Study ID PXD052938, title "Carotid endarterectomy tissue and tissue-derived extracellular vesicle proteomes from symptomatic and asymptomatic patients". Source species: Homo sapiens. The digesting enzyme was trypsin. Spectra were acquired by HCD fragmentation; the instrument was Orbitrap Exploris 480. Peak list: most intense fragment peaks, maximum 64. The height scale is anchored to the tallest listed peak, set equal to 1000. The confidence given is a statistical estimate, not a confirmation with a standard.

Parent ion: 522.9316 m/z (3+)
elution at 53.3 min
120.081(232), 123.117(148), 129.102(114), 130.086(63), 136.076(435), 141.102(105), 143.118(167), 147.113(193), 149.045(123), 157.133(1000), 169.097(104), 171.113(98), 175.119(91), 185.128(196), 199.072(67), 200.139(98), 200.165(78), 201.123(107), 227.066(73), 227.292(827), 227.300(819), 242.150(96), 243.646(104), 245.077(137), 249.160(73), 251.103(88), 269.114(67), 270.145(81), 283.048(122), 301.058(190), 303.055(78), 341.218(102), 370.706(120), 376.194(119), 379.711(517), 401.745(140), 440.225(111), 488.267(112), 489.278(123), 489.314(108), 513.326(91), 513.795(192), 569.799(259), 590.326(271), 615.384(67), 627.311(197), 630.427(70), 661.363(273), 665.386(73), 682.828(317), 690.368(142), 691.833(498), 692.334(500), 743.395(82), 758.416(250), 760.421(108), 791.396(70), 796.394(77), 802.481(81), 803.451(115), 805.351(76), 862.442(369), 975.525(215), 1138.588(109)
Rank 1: AIEDYIN[-17.0265]EFSVRK (confidence 70%) or something else (confidence 30%)
Peak annotations: 147.113 is y1; 489.314 is y4; 862.442 is y7; 975.525 is y8; 488.267 is y8++; 1138.588 is y9; 569.799 is y9++; 627.311 is y10++; 691.833 is y11++; 185.128 is b2; 129.102 is y1-H2O; 130.086 is y1-NH3; 682.828 is y11-H2O++; 157.133 is a2; 120.081 is imm F; 136.076 is imm Y; 692.334 is y11++ 13C